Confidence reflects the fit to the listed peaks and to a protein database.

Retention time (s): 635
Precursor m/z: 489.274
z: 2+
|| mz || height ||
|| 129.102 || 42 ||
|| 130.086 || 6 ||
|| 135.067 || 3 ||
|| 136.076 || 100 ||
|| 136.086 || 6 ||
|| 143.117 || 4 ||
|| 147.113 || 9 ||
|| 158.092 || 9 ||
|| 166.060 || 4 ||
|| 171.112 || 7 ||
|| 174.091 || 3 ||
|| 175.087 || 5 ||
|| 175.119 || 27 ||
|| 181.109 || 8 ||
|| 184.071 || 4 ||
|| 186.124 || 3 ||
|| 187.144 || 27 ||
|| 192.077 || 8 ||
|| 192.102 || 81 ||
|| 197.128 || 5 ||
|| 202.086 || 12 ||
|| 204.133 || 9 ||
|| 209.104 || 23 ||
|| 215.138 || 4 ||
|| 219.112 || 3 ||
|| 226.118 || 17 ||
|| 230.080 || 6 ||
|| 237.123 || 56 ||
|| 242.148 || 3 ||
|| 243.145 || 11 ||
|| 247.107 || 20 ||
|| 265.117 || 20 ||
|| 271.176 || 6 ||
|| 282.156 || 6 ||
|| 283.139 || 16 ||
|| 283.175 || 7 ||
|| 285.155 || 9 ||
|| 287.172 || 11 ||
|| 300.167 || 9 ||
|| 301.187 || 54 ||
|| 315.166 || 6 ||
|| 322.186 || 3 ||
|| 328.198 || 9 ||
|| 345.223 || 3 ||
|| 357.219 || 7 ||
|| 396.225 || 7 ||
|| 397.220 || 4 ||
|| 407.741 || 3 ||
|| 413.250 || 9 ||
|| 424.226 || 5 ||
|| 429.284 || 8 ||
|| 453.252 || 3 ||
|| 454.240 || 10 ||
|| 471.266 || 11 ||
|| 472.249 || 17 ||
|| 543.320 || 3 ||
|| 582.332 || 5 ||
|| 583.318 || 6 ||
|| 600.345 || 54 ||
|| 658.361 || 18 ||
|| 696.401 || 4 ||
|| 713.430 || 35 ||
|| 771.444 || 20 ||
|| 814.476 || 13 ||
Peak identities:
147.113 y1 +K
204.133 y2 +G
301.187 y3 +P
429.284 y4 +K
543.320 y5 +N
600.345 y6 +G
713.430 y7 +I
357.219 y7++
814.476 y8 +T
407.741 y8++
265.117 b2 +YT
129.102 y1-H2O
130.086 y1-NH3
186.124 y2-H2O
283.175 y3-H2O
583.318 y6-NH3
696.401 y7-NH3
247.107 b2-H2O
237.123 a2
143.117 int IG-CO
171.112 int IG
187.144 int TI-CO
197.128 int TI-H2O
215.138 int TI
243.145 int NK
285.155 int IGN
300.167 int GNK
397.220 int GNKP
413.250 int IGNK
136.076 immonium Y
Possible peptides:
- YTIGNKPGK - 99%
Monoisotopic mass: 976.5342 Da
Explained intensity: 59%
Cleavages seen: 8 of 8
Order taken from the database: none

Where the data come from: Conditions of this sample: organism: Clostridium kluyveri-dominated enrichment culture; material: cell pellet; medium: mineral medium. The proteins had been digested by trypsin. How were the spectra acquired? On Q Exactive, using HCD.